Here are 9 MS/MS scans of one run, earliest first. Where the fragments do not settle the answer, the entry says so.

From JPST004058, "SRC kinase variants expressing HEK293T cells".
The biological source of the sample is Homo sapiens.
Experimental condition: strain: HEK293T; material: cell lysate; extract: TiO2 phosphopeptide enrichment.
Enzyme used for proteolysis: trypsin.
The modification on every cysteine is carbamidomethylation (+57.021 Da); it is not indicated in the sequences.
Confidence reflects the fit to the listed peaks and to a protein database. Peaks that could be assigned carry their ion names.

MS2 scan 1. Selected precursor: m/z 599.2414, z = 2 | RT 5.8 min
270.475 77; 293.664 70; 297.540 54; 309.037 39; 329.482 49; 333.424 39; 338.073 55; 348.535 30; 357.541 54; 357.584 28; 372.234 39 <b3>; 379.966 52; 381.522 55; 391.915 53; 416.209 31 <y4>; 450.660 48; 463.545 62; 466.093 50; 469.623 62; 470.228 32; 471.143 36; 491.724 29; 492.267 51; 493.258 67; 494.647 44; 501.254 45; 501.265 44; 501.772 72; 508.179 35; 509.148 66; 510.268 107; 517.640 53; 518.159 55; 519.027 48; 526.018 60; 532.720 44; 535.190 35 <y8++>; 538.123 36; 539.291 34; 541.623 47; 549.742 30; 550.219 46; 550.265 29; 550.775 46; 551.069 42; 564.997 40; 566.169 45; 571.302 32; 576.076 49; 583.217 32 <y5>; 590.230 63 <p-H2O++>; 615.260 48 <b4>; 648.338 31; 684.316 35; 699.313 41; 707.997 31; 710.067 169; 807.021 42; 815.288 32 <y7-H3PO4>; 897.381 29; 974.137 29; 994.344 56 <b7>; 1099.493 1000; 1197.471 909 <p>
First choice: KRSY(+79.97)S(+79.97)PDGK [0.90]
Modified residues: phosphorylation on Y4 and phosphorylation on S5 | Mass error: +4.5 ppm | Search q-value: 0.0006 | Protein's organism: Homo sapiens

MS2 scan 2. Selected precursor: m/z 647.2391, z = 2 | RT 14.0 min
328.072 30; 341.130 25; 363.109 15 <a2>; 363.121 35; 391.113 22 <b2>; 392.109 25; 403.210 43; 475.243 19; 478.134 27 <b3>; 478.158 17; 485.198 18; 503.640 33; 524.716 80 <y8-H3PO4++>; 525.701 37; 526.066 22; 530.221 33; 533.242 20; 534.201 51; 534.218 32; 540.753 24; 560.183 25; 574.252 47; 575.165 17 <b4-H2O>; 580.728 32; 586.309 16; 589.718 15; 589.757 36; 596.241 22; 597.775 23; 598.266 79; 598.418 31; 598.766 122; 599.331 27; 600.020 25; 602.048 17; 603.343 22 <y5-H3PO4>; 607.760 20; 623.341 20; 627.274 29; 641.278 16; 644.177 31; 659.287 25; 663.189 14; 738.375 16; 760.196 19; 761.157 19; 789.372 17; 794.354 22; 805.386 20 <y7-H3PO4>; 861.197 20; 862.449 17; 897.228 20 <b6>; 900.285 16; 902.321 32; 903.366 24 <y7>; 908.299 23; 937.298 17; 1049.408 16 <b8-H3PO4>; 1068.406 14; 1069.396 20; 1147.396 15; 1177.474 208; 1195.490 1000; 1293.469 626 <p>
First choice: FY(+79.97)SDS(+79.97)HHLK [0.80]; or FY(+79.97)S(+79.97)DSHHLK [0.10]
Protein's organism: Homo sapiens

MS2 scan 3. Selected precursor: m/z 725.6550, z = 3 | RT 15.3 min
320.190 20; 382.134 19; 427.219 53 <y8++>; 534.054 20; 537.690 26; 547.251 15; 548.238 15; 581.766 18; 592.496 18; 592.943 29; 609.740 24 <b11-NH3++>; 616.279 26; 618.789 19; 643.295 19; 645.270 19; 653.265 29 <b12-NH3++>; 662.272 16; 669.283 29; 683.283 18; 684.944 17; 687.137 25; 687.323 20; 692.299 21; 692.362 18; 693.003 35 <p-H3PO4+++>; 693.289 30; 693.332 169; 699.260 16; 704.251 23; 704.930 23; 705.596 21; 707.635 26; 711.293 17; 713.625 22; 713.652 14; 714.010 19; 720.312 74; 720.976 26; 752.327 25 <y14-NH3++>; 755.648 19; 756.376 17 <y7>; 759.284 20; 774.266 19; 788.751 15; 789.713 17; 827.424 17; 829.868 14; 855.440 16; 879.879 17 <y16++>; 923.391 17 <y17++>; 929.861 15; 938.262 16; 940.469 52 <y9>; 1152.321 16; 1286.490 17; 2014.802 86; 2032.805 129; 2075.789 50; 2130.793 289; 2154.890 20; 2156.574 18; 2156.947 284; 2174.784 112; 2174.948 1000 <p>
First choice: ESLSTHTS(+79.97)PSQSPNSVHGSR [0.50]; or ESLSTHTSPS(+79.97)QSPNSVHGSR [0.15]; or ESLSTHT(+79.97)SPSQSPNSVHGSR [0.10]; or ESLST(+79.97)HTSPSQSPNSVHGSR [0.10]
Protein's organism: Homo sapiens

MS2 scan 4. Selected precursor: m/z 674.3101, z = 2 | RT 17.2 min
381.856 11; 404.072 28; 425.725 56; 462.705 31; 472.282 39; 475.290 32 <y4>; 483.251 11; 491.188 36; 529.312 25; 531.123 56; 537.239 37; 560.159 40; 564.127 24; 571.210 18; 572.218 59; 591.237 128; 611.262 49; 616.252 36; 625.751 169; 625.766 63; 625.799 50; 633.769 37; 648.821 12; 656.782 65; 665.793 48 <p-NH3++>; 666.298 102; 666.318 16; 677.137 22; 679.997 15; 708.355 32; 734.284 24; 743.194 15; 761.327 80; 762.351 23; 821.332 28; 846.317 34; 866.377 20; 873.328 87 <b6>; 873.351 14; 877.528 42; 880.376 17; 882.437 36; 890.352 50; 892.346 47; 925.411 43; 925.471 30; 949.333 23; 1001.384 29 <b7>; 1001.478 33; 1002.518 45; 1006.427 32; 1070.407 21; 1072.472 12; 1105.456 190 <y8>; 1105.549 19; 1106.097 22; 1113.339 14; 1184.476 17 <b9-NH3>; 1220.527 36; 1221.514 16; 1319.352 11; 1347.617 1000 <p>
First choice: KNY(+79.97)CNIQVTK [0.90]
Modified residues: phosphorylation on Y3 | Mass error: +0.2 ppm | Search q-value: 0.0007 | Protein's organism: Homo sapiens

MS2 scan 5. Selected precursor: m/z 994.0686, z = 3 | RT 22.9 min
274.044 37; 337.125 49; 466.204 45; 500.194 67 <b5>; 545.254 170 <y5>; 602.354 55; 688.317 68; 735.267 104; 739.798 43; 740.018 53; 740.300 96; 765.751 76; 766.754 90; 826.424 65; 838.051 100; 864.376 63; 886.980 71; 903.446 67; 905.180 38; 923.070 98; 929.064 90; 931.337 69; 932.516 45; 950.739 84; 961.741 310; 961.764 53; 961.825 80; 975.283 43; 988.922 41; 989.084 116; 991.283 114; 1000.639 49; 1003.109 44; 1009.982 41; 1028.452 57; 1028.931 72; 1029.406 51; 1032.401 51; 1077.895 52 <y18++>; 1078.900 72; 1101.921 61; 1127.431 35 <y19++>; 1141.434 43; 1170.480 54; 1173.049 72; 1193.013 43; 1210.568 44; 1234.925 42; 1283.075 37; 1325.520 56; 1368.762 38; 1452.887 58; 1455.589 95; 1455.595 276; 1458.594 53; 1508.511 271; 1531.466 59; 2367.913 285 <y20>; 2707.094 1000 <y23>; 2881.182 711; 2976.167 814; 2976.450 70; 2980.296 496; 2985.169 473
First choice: DSAPELNVS(+79.97)SSET(+79.97)EEDKEEAKPDGEK [0.10]; or DSAPELNVS(+79.97)S(+79.97)SETEEDKEEAKPDGEK [0.10]; or DSAPELNVS(+79.97)SS(+79.97)ETEEDKEEAKPDGEK [0.10]; or DSAPELNVSSS(+79.97)ET(+79.97)EEDKEEAKPDGEK [0.10]

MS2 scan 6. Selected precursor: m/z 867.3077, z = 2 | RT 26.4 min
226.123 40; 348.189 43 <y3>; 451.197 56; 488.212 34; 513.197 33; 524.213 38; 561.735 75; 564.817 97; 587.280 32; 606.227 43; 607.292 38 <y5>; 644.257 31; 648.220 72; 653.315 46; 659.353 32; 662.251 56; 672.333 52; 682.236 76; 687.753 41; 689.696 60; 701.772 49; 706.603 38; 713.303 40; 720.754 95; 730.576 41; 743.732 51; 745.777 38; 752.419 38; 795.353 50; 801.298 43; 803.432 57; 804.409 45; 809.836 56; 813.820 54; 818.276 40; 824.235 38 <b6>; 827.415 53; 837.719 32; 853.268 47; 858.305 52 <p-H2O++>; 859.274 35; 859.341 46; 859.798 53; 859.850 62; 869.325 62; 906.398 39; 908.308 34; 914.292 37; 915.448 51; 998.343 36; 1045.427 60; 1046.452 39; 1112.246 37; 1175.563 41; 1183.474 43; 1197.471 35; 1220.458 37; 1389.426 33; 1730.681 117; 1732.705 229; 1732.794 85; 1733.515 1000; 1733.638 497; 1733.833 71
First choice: FFCSS(+79.97)DSTDCVSNK [0.25]; or FFCS(+79.97)SDSTDCVSNK [0.15]; or FFCSSDS(+79.97)TDCVSNK [0.10]; or FFCSSDST(+79.97)DCVSNK [0.05]

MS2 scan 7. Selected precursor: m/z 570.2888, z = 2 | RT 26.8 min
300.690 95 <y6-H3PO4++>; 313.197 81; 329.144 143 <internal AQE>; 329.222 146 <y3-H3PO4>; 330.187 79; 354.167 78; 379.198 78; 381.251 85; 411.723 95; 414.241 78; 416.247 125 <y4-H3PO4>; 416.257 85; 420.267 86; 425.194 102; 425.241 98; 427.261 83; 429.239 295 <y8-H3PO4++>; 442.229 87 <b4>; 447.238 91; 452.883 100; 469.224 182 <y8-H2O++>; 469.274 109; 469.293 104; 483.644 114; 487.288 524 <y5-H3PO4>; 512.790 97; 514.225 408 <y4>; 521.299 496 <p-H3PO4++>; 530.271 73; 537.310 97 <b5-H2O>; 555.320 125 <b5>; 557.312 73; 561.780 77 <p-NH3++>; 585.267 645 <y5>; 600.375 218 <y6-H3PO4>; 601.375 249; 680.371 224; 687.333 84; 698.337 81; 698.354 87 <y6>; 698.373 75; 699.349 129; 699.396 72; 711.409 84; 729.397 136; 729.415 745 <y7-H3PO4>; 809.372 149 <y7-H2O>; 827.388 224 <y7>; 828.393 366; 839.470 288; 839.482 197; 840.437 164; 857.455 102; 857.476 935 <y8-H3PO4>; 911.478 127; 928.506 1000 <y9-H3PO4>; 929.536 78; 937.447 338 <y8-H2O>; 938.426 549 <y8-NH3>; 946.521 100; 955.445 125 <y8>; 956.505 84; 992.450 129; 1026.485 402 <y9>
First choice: IAQEIASLS(+79.97)K [0.95]
Modified residues: phosphorylation on S9 | Mass error: -0.4 ppm | Protein's organism: Homo sapiens

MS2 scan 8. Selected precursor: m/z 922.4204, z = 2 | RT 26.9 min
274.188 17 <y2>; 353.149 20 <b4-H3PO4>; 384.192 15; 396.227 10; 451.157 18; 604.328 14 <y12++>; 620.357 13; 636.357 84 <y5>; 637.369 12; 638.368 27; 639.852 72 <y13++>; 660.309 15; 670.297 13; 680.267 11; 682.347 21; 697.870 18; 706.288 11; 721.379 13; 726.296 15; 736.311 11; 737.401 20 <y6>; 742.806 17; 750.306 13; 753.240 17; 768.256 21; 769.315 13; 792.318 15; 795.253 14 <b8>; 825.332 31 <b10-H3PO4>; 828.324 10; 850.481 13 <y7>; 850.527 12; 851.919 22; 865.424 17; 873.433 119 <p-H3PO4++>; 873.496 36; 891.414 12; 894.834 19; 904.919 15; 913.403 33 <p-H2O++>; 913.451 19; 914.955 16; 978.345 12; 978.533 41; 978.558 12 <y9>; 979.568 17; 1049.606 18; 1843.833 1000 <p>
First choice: (-17.03)-QAST(+79.97)DAGTAGALTPQHVR [0.60]; or (-17.03)-QAS(+79.97)TDAGTAGALTPQHVR [0.40]
Protein's organism: Homo sapiens

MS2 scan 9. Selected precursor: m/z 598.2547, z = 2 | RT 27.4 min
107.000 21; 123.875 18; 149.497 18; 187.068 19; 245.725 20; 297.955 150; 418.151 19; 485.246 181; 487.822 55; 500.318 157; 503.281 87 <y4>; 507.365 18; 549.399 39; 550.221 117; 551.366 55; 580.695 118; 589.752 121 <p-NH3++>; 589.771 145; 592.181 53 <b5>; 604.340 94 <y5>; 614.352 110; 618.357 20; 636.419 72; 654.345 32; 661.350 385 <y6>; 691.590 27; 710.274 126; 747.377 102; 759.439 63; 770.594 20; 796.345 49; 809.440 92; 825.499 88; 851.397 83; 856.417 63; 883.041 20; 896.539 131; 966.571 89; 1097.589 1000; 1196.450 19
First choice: GSY(+79.97)FGTENLK [0.50]; or GS(+79.97)YFGTENLK [0.35]
Protein's organism: Homo sapiens